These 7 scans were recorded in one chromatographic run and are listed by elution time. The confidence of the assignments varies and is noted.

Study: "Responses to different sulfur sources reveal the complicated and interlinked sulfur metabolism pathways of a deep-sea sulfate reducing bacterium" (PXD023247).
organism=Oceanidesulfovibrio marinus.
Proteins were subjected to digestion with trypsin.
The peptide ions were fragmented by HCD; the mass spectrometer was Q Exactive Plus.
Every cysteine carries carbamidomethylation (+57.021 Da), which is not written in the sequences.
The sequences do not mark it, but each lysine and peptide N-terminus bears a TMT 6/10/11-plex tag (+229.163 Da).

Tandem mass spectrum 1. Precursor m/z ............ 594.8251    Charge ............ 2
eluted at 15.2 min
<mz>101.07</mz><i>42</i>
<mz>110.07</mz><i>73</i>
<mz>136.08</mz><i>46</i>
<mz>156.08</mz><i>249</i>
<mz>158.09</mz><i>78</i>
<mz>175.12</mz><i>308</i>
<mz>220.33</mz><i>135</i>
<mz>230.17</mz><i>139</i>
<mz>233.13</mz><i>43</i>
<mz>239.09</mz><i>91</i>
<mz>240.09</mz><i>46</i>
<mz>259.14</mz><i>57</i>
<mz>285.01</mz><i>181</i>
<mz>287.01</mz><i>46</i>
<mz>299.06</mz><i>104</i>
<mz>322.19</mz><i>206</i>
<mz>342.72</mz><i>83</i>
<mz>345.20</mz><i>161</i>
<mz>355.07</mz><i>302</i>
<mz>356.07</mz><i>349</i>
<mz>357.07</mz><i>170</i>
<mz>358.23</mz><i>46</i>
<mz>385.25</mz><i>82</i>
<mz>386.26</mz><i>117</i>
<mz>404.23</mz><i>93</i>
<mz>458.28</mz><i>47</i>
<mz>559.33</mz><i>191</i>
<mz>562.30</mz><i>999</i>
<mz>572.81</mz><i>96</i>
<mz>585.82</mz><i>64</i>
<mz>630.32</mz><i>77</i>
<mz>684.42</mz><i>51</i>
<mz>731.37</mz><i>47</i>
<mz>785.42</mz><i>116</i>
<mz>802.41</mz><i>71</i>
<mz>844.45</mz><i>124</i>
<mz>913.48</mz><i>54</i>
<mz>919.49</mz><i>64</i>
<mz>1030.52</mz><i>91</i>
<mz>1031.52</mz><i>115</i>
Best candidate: DLTPEQTR (99%)
Modified residues: only the fixed ones
Molecular formula: C47[13C]4H86N13[15N]O18
Stretches of unproven order: P4-E5
Fragment assignments: 175.12 y(1), 559.33 b(3), 345.20 b(1), 230.17 whole tag, 844.45 y(7), 785.42 b(5), 404.23 y(3), 158.09 y(1)-NH3, 630.32 y(5), 585.82 p-H2O²⁺, 259.14 y(2)-NH3, 913.48 b(6), 458.28 b(2), 731.37 y(6), 101.07 imm(Q)

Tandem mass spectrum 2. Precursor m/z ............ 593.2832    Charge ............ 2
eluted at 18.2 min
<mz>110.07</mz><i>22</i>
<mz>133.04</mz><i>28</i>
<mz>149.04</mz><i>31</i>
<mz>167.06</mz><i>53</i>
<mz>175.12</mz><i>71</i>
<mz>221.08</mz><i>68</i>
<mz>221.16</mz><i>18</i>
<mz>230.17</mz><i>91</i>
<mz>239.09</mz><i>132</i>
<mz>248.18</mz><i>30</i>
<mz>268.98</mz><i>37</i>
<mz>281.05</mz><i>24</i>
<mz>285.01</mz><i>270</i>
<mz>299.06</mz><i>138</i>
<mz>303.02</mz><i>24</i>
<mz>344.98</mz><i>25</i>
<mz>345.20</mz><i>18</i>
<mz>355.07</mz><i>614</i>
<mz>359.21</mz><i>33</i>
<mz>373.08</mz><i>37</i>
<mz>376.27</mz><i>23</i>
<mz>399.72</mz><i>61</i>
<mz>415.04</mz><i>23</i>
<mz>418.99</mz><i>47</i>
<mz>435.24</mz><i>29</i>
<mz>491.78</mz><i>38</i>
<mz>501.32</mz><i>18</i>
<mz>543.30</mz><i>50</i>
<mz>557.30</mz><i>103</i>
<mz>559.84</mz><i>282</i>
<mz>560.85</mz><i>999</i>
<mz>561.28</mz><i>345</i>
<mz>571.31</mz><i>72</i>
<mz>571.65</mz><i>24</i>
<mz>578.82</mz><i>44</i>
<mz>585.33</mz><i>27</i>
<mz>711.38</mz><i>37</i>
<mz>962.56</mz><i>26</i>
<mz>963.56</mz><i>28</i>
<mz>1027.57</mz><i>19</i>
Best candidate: DYM[+15.9949]GPAMR (70%); DYMGPAM[+15.9949]R (20%)
Positional isomers that this scan does not fully resolve.
Fragment assignments (first sequence): 561.28 p-CH4SO²⁺, 230.17 whole tag, 175.12 y(1), 345.20 b(1)

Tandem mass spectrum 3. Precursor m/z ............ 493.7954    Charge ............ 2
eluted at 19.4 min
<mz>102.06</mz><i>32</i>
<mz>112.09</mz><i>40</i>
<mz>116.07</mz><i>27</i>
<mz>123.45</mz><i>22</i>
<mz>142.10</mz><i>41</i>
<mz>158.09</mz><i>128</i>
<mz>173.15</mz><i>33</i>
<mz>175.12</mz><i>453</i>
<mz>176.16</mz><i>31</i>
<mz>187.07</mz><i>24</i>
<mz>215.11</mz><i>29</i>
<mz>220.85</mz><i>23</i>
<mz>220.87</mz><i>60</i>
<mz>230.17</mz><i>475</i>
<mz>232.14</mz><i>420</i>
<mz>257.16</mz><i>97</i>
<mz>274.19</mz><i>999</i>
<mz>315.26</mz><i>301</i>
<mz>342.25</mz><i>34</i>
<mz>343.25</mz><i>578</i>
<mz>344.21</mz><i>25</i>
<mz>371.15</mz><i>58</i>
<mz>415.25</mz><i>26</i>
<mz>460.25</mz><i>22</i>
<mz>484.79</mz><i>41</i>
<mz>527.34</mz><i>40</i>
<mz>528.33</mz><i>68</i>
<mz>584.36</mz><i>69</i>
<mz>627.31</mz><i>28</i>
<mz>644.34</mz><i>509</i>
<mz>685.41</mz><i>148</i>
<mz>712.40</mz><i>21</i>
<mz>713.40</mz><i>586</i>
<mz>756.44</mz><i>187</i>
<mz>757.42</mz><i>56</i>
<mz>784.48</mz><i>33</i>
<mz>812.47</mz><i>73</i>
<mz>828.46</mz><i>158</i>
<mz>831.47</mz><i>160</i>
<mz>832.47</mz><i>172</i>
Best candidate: LPSGEVR (95%)
Modified residues: only the fixed ones
Molecular formula: C40[13C]4H76N11[15N]O13
Stretches of unproven order: P2-S3
Fragment assignments: 274.19 y(2), 713.40 b(5), 343.25 b(1), 644.34 y(6), 230.17 whole tag, 175.12 y(1), 315.26 a(1), 685.41 a(5), 158.09 y(1)-NH3, 257.16 y(2)-NH3, 812.47 b(6), 584.36 b(4), 371.15 internal PSGE, 484.79 p-H2O²⁺, 527.34 b(3), 112.09 imm(R-NH3), 784.48 a(6), 102.06 imm(E), 627.31 y(6)-NH3, 187.07 internal GE, 460.25 y(4)

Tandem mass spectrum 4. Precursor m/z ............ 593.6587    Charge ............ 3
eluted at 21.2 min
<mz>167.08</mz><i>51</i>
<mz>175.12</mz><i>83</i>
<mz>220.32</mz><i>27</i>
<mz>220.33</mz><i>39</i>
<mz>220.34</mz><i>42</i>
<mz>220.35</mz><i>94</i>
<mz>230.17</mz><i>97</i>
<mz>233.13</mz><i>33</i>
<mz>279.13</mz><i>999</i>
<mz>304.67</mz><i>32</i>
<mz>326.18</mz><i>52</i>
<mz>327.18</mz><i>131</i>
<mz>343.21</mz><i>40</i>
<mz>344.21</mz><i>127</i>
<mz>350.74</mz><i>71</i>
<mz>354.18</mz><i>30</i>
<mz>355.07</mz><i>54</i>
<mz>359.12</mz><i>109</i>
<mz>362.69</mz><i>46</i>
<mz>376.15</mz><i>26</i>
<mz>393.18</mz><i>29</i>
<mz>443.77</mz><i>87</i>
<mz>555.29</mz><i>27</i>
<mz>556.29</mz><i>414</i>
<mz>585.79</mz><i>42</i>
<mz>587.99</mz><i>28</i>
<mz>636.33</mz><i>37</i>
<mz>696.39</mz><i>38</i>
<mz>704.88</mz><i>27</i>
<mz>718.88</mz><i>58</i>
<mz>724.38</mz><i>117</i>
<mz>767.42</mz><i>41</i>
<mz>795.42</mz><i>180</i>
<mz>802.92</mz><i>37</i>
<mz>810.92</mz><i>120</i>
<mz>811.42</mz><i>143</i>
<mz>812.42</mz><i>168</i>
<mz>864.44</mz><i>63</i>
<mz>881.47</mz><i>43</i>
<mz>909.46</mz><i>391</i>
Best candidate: GWYQEGEKPAR (90%)
Modified residues: only the fixed ones
Molecular formula: C75[13C]8H125N19[15N]2O22
Stretches of unproven order: G1-Y3, Q4-E5, G6-E7, P9-A10
Fragment assignments: 230.17 whole tag, 443.77 y(6)²⁺, 175.12 y(1), 350.74 y(4)²⁺, 718.88 b(8)²⁺, 326.18 y(3)-NH3, 343.21 y(3), 802.92 b(10)²⁺, 636.33 b(3), 587.99 p-NH3³⁺

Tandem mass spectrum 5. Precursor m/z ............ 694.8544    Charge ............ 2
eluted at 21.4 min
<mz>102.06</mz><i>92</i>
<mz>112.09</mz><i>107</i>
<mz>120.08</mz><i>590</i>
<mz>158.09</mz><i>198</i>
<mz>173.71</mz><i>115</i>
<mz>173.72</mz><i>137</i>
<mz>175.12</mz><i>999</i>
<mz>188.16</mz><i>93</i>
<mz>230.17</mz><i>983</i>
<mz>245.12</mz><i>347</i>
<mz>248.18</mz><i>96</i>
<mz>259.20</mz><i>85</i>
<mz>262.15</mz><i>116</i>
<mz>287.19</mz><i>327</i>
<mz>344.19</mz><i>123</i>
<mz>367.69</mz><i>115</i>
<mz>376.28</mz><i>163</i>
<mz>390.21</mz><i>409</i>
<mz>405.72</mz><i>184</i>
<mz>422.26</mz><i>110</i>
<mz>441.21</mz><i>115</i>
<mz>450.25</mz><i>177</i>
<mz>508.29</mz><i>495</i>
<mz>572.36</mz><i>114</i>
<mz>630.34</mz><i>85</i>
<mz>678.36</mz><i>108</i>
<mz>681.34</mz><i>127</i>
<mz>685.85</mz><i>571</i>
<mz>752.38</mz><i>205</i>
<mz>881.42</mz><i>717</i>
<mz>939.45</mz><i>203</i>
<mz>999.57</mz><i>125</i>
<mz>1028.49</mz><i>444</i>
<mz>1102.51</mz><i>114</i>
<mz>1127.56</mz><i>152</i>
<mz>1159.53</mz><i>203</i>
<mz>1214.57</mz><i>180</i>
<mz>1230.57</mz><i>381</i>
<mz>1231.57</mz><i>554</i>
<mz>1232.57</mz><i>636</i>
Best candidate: GYGSSAEFVSR (99%)
Modified residues: only the fixed ones
Molecular formula: C58[13C]4H94N15[15N]O20
Stretches of unproven order: G3-S5
Fragment assignments: 175.12 y(1), 230.17 whole tag, 881.42 b(7), 120.08 imm(F), 685.85 p-H2O²⁺, 508.29 y(4), 1028.49 b(8), 245.12 y(2)-NH3, 287.19 b(1), 752.38 b(6), 939.45 y(9), 158.09 y(1)-NH3, 450.25 b(2), 1127.56 b(9), 681.34 b(5), 344.19 y(3)-NH3, 262.15 y(2), 1102.51 y(10), 422.26 a(2), 112.09 imm(R-NH3), 102.06 imm(E), 259.20 a(1)

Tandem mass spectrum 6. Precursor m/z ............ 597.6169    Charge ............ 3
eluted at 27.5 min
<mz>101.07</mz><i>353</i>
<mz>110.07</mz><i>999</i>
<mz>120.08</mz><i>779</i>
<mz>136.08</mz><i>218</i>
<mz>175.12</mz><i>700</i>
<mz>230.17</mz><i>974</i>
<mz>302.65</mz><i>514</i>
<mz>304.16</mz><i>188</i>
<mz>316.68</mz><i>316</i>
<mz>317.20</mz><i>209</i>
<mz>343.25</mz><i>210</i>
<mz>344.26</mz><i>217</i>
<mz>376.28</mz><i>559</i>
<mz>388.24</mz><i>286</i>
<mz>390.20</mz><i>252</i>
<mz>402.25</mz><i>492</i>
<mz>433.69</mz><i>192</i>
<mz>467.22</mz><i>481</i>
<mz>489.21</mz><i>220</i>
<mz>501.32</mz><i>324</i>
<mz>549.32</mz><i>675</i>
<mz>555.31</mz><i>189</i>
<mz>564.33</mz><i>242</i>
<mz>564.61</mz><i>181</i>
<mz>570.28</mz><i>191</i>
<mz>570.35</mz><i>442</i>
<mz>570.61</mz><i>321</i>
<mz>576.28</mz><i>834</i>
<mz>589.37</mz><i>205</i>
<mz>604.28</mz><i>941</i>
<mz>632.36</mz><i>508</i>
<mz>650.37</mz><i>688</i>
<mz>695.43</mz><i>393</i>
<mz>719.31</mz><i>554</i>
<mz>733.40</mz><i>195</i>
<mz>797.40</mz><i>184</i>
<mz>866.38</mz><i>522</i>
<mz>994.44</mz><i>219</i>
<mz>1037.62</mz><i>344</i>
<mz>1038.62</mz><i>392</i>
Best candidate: ATFTM[+15.9949]QFDHYER (99%)
Modified residues: oxidation on M5
Molecular formula: C77[13C]4H116N19[15N]O24S
Stretches of unproven order: A1-T2
Fragment assignments: 110.07 imm(H), 230.17 whole tag, 604.28 y(4), 576.28 p-CH4SO³⁺, 120.08 imm(F), 175.12 y(1), 650.37 b(4), 549.32 b(3), 719.31 y(5), 866.38 y(6), 302.65 y(4)²⁺, 632.36 b(4)-H2O, 402.25 b(2), 467.22 y(3), 101.07 imm(Q), 489.21 y(7)-NH3²⁺, 994.44 y(7), 136.08 imm(Y), 733.40 b(5)-CH4SO, 433.69 y(6)²⁺, 304.16 y(2), 797.40 b(5)

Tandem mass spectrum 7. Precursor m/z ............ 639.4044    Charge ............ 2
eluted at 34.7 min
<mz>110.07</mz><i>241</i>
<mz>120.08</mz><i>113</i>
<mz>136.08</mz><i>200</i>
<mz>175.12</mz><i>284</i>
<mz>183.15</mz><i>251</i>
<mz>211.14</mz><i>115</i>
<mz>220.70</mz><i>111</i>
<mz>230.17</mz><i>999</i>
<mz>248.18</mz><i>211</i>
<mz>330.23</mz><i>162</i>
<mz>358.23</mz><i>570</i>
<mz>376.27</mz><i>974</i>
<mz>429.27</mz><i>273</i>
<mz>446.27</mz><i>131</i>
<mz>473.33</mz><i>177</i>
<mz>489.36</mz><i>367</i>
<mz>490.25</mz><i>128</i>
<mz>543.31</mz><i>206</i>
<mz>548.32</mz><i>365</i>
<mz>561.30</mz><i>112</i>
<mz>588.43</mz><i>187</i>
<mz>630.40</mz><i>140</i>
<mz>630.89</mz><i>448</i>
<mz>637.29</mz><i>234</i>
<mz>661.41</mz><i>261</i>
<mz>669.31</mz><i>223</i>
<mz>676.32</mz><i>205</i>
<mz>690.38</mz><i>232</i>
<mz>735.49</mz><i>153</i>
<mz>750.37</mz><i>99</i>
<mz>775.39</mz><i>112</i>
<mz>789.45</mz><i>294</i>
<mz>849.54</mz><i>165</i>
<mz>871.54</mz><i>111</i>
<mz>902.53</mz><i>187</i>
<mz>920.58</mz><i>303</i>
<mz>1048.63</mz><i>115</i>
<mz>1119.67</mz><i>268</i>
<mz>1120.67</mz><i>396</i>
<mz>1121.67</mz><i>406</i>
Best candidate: QANFVLK (99%)
Modified residues: only the fixed ones
Molecular formula: C54[13C]8H102N12[15N]2O14
Stretches of unproven order: none
Fragment assignments: 230.17 whole tag, 376.27 y(1), 358.23 b(1), 630.89 p-NH3²⁺, 489.36 y(2), 920.58 y(6), 789.45 b(5), 429.27 b(2), 690.38 b(4), 543.31 b(3), 588.43 y(3), 902.53 b(6), 849.54 y(5), 330.23 a(1), 735.49 y(4), 630.40 p-H2O²⁺, 120.08 imm(F)